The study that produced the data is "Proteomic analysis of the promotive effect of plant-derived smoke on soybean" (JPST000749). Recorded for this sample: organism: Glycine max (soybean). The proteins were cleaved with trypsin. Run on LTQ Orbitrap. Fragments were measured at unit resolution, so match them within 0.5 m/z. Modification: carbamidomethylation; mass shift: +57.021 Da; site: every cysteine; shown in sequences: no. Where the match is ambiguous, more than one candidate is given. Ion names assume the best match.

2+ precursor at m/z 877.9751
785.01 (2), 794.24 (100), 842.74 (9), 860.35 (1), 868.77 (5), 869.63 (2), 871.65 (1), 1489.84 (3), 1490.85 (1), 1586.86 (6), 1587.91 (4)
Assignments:
  1489.84 y15
  1586.86 y16 +P
  794.24 y16(2+)
  842.74 y17(2+) +P
  868.77 precursor-H2O(2+)
  1490.85 y15 iso1
  1587.91 y16 iso1
Suggested sequence: APPPGPYSGTSTLALVAR
ID confidence: 60%
Competing matches: none of these (confidence 40%)
Observed mass: 1753.936 Da